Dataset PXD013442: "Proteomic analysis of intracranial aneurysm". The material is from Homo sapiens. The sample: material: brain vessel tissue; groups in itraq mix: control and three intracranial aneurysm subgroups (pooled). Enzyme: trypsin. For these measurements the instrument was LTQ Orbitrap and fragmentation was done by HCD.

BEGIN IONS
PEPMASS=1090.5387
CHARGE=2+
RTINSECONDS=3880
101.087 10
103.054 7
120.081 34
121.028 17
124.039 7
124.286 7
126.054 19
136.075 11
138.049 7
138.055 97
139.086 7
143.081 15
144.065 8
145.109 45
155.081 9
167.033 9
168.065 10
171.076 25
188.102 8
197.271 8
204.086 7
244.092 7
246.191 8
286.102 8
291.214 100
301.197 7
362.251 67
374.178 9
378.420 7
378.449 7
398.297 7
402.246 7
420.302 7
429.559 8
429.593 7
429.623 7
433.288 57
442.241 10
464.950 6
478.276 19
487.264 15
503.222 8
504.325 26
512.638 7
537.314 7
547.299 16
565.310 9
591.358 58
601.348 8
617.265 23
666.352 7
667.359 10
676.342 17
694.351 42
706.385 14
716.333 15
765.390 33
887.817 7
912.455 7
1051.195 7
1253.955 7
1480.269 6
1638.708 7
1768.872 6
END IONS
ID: (+144.10)-LYGSEAFATDFQDSAAAK(+144.10)
Conf.: confident, 99%
Close rivals: nothing close
Modified residues: an iTRAQ 4-plex tag on the N-terminus and an iTRAQ 4-plex tag on K18
Formula: C92[13C]6H146N22[15N]2O32
Calculated mass: 2179.0677 Da
Mass error: -2.2 ppm
Share of listed intensity explained: 54%
Bond coverage: 11 of 17
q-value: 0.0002
From protein: Alpha-1-antichymotrypsin (SERPINA3, P01011)
Position in protein: 160-177
Taxon: Homo sapiens
Assigned peaks: 120.08 (immonium F), 136.08 (immonium Y), 143.08 (internal-AA), 145.11 (intact tag), 244.09 (internal-QD), 291.21 (y1), 362.25 (y2), 433.29 (y3), 478.28 (b3), 504.33 (y4), 537.31 (a4), 547.30 (b4-H2O), 565.31 (b4), 591.36 (y5), 666.35 (a5), 676.34 (b5-H2O), 694.35 (b5), 706.39 (y6), 765.39 (b6), 912.46 (b7)